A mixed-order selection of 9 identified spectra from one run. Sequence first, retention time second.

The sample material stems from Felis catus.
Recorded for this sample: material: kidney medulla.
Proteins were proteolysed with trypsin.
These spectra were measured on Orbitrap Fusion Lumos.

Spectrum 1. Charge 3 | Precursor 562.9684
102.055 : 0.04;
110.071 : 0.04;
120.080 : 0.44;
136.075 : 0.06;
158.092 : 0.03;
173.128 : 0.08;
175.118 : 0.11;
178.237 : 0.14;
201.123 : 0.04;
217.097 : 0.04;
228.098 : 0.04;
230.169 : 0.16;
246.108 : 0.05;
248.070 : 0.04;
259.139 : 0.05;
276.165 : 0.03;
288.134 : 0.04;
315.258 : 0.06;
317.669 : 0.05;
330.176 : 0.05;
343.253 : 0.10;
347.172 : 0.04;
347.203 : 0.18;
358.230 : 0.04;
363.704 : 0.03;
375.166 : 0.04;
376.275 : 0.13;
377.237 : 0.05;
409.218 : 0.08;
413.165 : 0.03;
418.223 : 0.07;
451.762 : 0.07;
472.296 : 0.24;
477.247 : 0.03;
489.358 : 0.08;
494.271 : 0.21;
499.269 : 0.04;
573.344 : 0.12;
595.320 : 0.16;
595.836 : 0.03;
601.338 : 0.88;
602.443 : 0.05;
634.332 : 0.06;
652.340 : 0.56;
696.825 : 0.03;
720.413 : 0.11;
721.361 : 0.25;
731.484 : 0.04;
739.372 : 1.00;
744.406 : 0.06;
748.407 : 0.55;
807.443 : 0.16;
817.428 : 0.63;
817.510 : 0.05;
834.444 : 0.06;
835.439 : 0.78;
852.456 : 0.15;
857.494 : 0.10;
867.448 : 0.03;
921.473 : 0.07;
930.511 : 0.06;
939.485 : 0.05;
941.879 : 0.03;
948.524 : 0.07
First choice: [TMT6plex]-LEEFSLSGTFATR (99%)
Fragment matches:
y_1 175.118
y_2 276.165
y_3 347.203
y_4 494.271
y_5 595.320
y_6 652.340
y_7 739.372
y_8 852.456
y_9 939.485
b_1 343.253
b_2 472.296
b_3 601.338
b_4 748.407
b_5 835.439
b_6 948.524
y_1-NH3 158.092
y_2-NH3 259.139
y_3-NH3 330.176
y_4-NH3 477.247
y_6-H2O 634.332
y_6-H2O++ 317.669
y_7-H2O 721.361
y_8-H2O 834.444
y_8-NH3++ 418.223
y_9-H2O 921.473
b_5-H2O 817.428
b_6-H2O 930.511
a_1 315.258
a_3 573.344
a_4 720.413
a_5 807.443
int. SL-CO 173.128
int. SL 201.123
int. SGT-H2O 228.098
int. SGT 246.108
immonium E 102.055
immonium F 120.080
cleaved tag 230.169
tR = 133.2 min

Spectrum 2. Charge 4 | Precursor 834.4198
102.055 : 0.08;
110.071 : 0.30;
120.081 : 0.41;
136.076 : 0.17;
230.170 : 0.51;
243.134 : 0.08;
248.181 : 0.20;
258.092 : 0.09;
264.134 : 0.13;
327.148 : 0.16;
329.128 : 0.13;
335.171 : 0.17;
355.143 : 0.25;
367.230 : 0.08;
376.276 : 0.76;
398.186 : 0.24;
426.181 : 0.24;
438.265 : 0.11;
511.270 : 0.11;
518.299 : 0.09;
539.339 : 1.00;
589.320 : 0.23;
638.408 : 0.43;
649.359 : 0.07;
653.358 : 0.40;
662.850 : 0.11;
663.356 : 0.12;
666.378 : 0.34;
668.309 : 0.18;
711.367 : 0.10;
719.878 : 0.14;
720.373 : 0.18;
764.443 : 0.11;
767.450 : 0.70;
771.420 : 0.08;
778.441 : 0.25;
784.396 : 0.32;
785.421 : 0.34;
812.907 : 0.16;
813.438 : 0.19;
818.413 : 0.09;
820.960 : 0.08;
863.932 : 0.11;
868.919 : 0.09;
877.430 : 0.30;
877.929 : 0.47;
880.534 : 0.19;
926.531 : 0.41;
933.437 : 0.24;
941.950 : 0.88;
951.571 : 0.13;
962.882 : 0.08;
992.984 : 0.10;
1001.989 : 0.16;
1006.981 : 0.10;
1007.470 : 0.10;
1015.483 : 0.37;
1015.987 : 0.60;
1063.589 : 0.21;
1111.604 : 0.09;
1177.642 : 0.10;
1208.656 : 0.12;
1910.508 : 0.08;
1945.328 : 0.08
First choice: [TMT6plex]-HALDFIHNFNEGEEFPPC[Carbamidomethyl]AIEVYK[TMT6plex] (99%)
Fragment matches:
y_1 376.276
y_2 539.339
y_3 638.408
y_4 767.450
y_5 880.534
y_6 951.571
y_7 1111.604
y_8 1208.656
y_9++ 653.358
b_1 367.230
b_2 438.265
b_4 666.378
b_5 813.438
b_6 926.531
b_7 1063.589
b_8 1177.642
b_8++ 589.320
b_9++ 662.850
b_10++ 719.878
b_11++ 784.396
b_12++ 812.907
b_13++ 877.430
b_14++ 941.950
b_15++ 1015.483
b_10-NH3++ 711.367
b_13-NH3++ 868.919
b_14-NH3++ 933.437
int. IE 243.134
int. PC[Carbamidomethyl] 258.092
int. PC[Carbamidomethyl]A 329.128
int. PPC[Carbamidomethyl] 355.143
int. PPC[Carbamidomethyl]A 426.181
int. PPC[Carbamidomethyl]AIE 668.309
immonium E 102.055
immonium H 110.071
immonium F 120.081
immonium Y 136.076
cleaved tag 230.170
b_9++ iso1 663.356
b_10++ iso1 720.373
b_13++ iso1 877.929
b_15++ iso1 1015.987
tR = 141.1 min

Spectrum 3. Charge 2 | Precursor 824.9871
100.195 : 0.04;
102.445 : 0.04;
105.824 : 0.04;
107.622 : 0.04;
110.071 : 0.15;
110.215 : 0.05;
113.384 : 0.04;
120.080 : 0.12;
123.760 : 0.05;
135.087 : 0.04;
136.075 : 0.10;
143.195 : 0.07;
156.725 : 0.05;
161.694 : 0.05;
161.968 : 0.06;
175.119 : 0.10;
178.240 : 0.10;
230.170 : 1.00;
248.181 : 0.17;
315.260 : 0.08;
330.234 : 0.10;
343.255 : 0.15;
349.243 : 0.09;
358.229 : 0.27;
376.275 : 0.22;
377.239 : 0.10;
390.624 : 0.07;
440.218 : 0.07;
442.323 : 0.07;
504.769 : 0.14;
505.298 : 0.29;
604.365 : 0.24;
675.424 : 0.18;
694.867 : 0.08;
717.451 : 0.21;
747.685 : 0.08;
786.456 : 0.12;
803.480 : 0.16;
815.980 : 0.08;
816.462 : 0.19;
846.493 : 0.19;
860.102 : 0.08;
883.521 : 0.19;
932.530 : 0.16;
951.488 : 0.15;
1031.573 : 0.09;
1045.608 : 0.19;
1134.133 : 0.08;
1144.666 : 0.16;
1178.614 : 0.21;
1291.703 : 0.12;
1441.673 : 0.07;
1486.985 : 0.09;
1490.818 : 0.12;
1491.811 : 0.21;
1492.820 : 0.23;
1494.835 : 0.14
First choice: [TMT6plex]-FQVLEQGLEK[TMT6plex] (99%)
Fragment matches:
y_1 376.275
y_4 675.424
y_5 803.480
y_6 932.530
y_7 1045.608
b_1 377.239
b_2 505.298
b_3 604.365
b_4 717.451
b_5 846.493
b_7 1031.573
b_8 1144.666
y_5-NH3 786.456
a_1 349.243
parent-H2O++ 815.980
immonium F 120.080
cleaved tag 230.170
tR = 124.5 min

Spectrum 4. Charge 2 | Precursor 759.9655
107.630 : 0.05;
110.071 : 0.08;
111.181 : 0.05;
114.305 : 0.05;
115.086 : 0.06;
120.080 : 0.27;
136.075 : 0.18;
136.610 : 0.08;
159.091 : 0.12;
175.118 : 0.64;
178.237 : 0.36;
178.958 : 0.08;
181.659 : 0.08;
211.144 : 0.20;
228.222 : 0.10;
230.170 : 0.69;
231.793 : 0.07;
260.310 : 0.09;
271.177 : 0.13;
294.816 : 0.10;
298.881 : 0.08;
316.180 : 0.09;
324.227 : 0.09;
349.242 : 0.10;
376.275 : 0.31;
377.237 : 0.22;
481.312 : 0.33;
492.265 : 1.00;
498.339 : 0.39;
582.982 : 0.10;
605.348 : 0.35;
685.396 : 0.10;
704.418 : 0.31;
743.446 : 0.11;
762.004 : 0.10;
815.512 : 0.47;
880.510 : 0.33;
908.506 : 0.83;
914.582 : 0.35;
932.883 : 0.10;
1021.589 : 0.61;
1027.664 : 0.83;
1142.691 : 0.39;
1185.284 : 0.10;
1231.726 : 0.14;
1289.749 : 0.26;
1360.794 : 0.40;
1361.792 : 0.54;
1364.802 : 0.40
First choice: [TMT6plex]-FDLVGFIPLLR (99%)
Fragment matches:
y_1 175.118
y_4 498.339
y_7 815.512
y_8 914.582
y_9 1027.664
y_10 1142.691
b_1 377.237
b_2 492.265
b_3 605.348
b_4 704.418
b_6 908.506
b_7 1021.589
b_9 1231.726
y_2-NH3 271.177
y_4-NH3 481.312
a_1 349.242
a_6 880.510
int. IP 211.144
int. IPL 324.227
immonium F 120.080
cleaved tag 230.170
tR = 164.0 min

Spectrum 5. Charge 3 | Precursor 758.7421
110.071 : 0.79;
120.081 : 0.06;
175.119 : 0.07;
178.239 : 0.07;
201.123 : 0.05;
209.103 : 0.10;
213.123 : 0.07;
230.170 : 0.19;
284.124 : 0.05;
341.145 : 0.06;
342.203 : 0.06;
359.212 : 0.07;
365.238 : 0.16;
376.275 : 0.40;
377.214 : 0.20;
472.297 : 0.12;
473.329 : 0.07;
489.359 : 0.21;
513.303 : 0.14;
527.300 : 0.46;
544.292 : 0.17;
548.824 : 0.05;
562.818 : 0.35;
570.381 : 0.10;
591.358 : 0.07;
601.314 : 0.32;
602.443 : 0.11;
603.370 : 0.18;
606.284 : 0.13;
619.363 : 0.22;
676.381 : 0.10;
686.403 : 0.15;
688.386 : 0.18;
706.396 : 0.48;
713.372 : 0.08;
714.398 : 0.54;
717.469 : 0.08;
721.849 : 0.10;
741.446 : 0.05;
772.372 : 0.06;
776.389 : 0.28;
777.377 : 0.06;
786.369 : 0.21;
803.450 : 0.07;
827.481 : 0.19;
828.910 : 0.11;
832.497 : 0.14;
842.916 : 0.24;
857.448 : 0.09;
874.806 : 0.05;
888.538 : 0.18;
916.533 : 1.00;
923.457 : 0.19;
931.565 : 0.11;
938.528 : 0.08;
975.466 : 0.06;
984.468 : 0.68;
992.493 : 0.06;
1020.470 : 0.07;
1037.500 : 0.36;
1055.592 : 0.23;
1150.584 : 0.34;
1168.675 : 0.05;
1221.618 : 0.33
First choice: [TMT6plex]-ELFSPLHALNFGIGGDTTR (99%)
Fragment matches:
y_1 175.119
y_3 377.214
y_6 606.284
y_8 776.389
y_9 923.457
y_10 1037.500
y_11 1150.584
y_12 1221.618
b_1 359.212
b_2 472.297
b_3 619.363
b_4 706.396
b_5 803.450
b_6 916.533
b_7++ 527.300
b_8++ 562.818
b_10++ 676.381
y_10-NH3 1020.470
b_4-H2O 688.386
a_6 888.538
int. HA 209.103
immonium H 110.071
immonium F 120.081
cleaved tag 230.170
tR = 143.7 min

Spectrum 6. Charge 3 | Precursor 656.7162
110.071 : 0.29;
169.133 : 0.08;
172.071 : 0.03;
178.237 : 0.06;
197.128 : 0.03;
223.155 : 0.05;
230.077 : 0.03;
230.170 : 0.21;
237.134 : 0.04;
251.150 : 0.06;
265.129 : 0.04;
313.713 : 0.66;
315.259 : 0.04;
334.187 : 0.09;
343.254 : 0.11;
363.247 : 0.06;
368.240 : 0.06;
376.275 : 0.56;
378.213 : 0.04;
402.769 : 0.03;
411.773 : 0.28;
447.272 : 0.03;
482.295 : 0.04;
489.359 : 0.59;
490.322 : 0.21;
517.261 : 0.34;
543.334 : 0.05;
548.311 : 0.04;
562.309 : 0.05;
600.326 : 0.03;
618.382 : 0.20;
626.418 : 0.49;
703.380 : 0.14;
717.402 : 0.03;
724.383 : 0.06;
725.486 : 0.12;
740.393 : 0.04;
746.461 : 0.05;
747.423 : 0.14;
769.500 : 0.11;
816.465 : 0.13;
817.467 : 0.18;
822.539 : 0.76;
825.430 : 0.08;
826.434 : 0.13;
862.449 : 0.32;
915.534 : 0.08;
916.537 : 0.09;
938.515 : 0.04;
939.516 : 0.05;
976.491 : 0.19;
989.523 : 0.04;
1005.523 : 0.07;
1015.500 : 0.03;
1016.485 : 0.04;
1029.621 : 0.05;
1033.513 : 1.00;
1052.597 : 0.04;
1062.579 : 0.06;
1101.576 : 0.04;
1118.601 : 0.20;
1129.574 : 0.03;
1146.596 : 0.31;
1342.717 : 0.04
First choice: [TMT6plex]-ALELLHGC[Carbamidomethyl]VQELK[TMT6plex] (98%)
Fragment matches:
y_1 376.275
y_2 489.359
y_4 746.461
y_7 1062.579
y_8++ 600.326
b_3 543.334
b_5 769.500
b_7++ 482.295
b_8++ 562.309
b_11++ 740.393
immonium H 110.071
cleaved tag 230.170
Looks chimeric with: [TMT6plex]-SVTGEIVLITGAGHGIGR, charge 3, m/z 656.05; its peaks: b_5 703.380, y_8 724.383, b_6 816.465, y_9 825.430, b_7 915.534, y_10 938.515
tR = 114.8 min

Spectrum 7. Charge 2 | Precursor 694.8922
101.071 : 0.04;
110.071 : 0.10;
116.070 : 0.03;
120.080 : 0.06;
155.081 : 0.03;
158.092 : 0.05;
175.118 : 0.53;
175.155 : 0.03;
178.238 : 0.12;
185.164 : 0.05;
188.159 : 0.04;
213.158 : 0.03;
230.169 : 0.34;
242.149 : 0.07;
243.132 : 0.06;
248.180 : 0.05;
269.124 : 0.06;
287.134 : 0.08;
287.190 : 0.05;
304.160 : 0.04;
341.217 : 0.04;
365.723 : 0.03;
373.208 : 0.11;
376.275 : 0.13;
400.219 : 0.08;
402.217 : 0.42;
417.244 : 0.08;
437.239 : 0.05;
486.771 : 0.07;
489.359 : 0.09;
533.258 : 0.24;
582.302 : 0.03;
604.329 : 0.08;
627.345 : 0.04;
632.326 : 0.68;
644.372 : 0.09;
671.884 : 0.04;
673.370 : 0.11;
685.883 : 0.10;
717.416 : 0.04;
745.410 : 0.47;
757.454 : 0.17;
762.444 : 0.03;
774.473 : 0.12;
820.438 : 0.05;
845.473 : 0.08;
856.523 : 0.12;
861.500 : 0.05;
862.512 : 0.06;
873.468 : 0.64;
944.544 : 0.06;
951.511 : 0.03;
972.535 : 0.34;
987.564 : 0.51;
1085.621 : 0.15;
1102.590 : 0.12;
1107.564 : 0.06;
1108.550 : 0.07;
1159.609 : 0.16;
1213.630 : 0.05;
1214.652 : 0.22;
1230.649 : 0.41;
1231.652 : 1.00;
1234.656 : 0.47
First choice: [TMT6plex]-GDMVLQVLER (99%)
Fragment matches:
y_1 175.118
y_2 304.160
y_3 417.244
y_5 644.372
y_6 757.454
y_7 856.523
y_8 987.564
y_9 1102.590
b_1 287.190
b_2 402.217
b_3 533.258
b_4 632.326
b_5 745.410
b_6 873.468
b_7 972.535
b_8 1085.621
b_9 1214.652
y_1-NH3 158.092
y_2-NH3 287.134
y_3-NH3 400.219
y_5-NH3 627.345
a_4 604.329
a_5 717.416
a_6 845.473
a_7 944.544
parent-H2O++ 685.883
int. VL-CO 185.164
int. VL 213.158
int. LQ 242.149
int. LE 243.132
int. VLQ 341.217
immonium Q 101.071
cleaved tag 230.169
tR = 127.8 min

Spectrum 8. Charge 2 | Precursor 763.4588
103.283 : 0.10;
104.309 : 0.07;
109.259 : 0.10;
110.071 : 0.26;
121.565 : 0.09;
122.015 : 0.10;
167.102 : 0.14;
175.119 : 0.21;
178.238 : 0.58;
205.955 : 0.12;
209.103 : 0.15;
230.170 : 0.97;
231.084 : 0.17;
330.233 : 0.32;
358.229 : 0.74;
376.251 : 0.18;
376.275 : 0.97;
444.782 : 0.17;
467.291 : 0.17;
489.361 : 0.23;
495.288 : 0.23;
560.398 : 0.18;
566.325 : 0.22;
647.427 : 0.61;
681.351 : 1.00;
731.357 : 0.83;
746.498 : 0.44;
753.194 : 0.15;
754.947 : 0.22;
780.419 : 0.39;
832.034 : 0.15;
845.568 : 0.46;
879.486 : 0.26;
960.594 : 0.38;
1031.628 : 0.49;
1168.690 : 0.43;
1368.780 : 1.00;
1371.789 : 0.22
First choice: [TMT6plex]-QHADVVSAIK[TMT6plex] (99%)
Fragment matches:
y_1 376.275
y_2 489.361
y_3 560.398
y_4 647.427
y_5 746.498
y_6 845.568
y_7 960.594
y_8 1031.628
y_9 1168.690
b_1 358.229
b_2 495.288
b_3 566.325
b_4 681.351
b_5 780.419
b_6 879.486
a_1 330.233
a_2 467.291
parent-NH3++ 754.947
int. HA 209.103
immonium H 110.071
cleaved tag 230.170
tR = 30.0 min

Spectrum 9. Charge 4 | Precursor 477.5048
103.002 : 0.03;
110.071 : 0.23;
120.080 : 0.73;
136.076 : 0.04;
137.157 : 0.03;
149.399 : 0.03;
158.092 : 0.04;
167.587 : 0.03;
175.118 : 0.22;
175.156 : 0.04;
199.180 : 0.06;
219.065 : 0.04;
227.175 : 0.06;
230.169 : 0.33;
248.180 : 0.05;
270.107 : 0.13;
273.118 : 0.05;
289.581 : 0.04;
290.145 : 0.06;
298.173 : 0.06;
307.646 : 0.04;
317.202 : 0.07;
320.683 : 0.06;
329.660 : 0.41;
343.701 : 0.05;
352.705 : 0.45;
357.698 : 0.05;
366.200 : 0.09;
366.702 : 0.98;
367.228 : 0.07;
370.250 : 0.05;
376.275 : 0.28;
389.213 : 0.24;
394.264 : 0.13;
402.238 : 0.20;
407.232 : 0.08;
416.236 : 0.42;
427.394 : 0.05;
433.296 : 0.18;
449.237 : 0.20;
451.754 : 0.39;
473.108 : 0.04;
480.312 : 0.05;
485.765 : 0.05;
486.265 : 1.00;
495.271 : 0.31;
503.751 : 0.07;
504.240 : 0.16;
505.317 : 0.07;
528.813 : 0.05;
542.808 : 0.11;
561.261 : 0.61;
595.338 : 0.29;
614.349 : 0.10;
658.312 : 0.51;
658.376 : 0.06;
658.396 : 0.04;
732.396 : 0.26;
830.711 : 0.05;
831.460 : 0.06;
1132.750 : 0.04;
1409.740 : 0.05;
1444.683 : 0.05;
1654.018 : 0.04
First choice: [TMT6plex]-HLDHVASLFPGDVDR (99%)
Fragment matches:
y_1 175.118
y_2 290.145
y_3 389.213
y_4 504.240
y_5 561.261
y_6 658.312
y_6++ 329.660
b_1 367.228
b_2 480.312
b_3 595.338
b_3++ 298.173
b_4 732.396
b_4++ 366.702
b_5 831.460
b_5++ 416.236
b_6++ 451.754
b_7++ 495.271
y_1-NH3 158.092
y_2-NH3 273.118
b_4-H2O++ 357.698
b_5-H2O++ 407.232
b_7-H2O++ 486.265
b_8-H2O++ 542.808
int. PGD 270.107
immonium H 110.071
immonium F 120.080
cleaved tag 230.169
tR = 69.2 min